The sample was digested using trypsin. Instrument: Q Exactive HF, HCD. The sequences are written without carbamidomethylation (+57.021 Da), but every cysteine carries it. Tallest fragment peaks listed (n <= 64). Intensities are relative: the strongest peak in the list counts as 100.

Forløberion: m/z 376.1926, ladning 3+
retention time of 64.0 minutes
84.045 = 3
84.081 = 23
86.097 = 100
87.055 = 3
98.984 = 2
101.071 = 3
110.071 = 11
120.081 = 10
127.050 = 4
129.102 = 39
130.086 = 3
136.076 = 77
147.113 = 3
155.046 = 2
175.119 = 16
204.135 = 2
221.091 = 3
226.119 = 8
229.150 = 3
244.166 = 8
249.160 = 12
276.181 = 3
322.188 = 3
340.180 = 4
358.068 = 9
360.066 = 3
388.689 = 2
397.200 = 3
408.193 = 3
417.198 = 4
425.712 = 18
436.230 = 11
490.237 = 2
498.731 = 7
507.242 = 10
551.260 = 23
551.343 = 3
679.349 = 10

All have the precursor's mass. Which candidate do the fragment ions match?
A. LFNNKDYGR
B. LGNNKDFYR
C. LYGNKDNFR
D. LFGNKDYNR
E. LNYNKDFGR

C = LYGNKDNFR. How many b and y ions does each candidate match? 2 for A, 2 for B, 9 for C, 2 for D and 2 for E.

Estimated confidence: high, 99%
Explained peaks: 175.119: y1 | 322.188: y2 | 436.230: y3 | 551.260: y4 | 679.349: y5 | 340.180: y5²⁺ | 397.200: y6²⁺ | 425.712: y7²⁺ | 507.242: y8²⁺ | 388.689: y6-NH3²⁺ | 417.198: y7-NH3²⁺ | 498.731: y8-NH3²⁺ | 249.160: a2 | 221.091: YG internal | 84.081: Imm-K-NH3 | 86.097: Imm-L/I | 87.055: Imm-N | 120.081: Imm-F | 136.076: Imm-Y